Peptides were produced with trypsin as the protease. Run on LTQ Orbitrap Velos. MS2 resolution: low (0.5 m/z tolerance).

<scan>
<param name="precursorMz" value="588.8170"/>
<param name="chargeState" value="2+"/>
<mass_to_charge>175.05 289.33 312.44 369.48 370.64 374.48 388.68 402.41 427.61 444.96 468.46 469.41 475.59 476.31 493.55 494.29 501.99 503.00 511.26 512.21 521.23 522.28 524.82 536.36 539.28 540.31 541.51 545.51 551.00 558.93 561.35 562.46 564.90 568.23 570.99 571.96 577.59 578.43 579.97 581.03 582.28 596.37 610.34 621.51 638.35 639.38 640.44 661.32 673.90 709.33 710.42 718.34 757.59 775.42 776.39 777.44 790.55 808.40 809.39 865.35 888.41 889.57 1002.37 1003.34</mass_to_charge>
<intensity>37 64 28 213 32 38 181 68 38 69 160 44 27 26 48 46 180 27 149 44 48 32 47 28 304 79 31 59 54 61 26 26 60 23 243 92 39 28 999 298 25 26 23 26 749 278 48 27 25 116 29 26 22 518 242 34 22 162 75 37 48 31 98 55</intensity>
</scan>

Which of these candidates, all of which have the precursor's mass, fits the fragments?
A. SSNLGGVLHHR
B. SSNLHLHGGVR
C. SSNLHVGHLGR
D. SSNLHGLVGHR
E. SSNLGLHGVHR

Final answer: D, SSNLHGLVGHR. Matching the b and y ions to the spectrum gives 15 for A, 13 for B, 12 for C, 20 for D and 16 for E.

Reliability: 99%
Labelled peaks: {"y3": 369.48, "y4": 468.46, "y6": 638.35, "y7": 775.42, "y7(2+)": 388.68, "y8": 888.41, "b5": 539.28, "b6": 596.37, "b7": 709.33, "b8": 808.40, "b9": 865.35, "b5-H2O": 521.23, "b8-H2O": 790.55, "a5": 511.26, "y9(2+) or b10(2+)": 501.99, "b10 or y9": 1002.37, "precursor-H2O(2+)": 579.97, "y3 iso1": 370.64, "y4 iso1": 469.41, "b5 iso1": 540.31, "y6 iso1": 639.38, "b7 iso1": 710.42, "y7 iso1": 776.39, "b8 iso1": 809.39, "y8 iso1": 889.57}